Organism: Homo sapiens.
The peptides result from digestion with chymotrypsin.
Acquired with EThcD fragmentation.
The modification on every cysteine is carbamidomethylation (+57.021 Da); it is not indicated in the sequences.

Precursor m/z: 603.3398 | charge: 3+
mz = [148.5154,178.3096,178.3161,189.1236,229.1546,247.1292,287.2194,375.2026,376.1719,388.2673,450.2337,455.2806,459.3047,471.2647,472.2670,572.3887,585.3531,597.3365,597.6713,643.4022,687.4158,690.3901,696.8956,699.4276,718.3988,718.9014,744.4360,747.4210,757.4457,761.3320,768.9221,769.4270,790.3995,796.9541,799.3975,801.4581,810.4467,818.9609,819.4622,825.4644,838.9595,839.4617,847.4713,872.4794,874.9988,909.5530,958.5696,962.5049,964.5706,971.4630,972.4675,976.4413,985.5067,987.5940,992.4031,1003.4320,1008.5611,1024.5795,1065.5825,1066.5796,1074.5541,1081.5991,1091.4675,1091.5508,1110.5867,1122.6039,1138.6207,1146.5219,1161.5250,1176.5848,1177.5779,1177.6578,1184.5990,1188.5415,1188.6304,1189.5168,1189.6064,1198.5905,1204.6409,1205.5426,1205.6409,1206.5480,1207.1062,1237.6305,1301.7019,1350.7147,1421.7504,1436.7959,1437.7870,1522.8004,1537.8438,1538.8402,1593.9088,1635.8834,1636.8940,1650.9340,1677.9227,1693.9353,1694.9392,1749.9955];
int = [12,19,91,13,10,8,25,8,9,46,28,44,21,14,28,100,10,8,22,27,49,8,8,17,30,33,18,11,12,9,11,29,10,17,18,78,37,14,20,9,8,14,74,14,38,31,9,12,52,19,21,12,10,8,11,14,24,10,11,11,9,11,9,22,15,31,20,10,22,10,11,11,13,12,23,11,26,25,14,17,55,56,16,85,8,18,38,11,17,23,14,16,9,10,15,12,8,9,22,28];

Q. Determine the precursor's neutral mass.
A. Applying (m/z − 1.00728) × 3 yields 1806.998 Da.

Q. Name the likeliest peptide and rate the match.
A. RITALDGGDPPRLGTVGL
Chance of being right: 0.99
Lower-ranked matches: n/a

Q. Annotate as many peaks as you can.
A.
y(2): 189.1236
c(2): 287.2194
c(3): 388.2673
b(9)²⁺: 450.2337
y(9)²⁺: 455.2806
c(4): 459.3047
c(5): 572.3887
precursor-H2O³⁺: 597.3365
c(6): 687.4158
c(13)²⁺: 690.3901
z(7): 699.4276
c(14)²⁺: 718.9014
c(7): 744.4360
c(15)²⁺: 769.4270
c(8): 801.4581
b(16)²⁺: 810.4467
c(16)²⁺: 818.9609
c(16)²⁺ isotope: 819.4622
b(17)²⁺: 838.9595
b(17)²⁺ isotope: 839.4617
c(17)²⁺: 847.4713
y(9): 909.5530
z(10): 1008.5611
y(10): 1024.5795
z(11): 1065.5825
z(11) isotope: 1066.5796
y(11): 1081.5991
c(11): 1110.5867
z(12): 1122.6039
y(12): 1138.6207
z(13): 1237.6305
z(14): 1350.7147
z(15): 1421.7504
c(14): 1436.7959
c(14) isotope: 1437.7870
z(16): 1522.8004
c(15): 1537.8438
c(15) isotope: 1538.8402
z(17): 1635.8834
z(17)+H: 1636.8940
c(17): 1693.9353